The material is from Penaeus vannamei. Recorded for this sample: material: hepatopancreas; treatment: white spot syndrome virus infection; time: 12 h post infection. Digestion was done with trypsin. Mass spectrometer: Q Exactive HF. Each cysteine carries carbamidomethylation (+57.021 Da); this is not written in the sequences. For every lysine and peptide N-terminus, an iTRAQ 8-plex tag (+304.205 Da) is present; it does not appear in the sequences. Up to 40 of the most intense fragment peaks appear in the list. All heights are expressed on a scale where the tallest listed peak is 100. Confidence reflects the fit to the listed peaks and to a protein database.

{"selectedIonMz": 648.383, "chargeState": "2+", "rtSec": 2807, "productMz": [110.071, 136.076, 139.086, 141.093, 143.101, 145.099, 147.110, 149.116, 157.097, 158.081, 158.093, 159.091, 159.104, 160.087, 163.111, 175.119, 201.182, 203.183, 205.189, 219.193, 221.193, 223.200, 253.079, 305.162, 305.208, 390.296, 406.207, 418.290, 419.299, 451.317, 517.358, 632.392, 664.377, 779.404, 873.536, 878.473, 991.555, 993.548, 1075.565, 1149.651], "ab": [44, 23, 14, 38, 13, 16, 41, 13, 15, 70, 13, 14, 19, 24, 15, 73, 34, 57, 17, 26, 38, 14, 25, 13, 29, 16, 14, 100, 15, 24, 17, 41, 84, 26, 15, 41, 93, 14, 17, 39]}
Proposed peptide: LVDLQFTR - very strong
Modifications: only the fixed ones
Molecular formula: C52[13C]7H98N15[15N]O16
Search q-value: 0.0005
Neutral mass: 1294.751 Da
Specificity: one end was not made by the enzyme
Residues the ladder does not order: L4-Q5, F6-T7
Peak annotations: y_1 = 175.12, y_5 = 664.38, y_6 = 779.40, y_7 = 878.47, b_3 = 632.39, b_5 = 873.54, y_1-17 = 158.09, y_3-17 = 406.21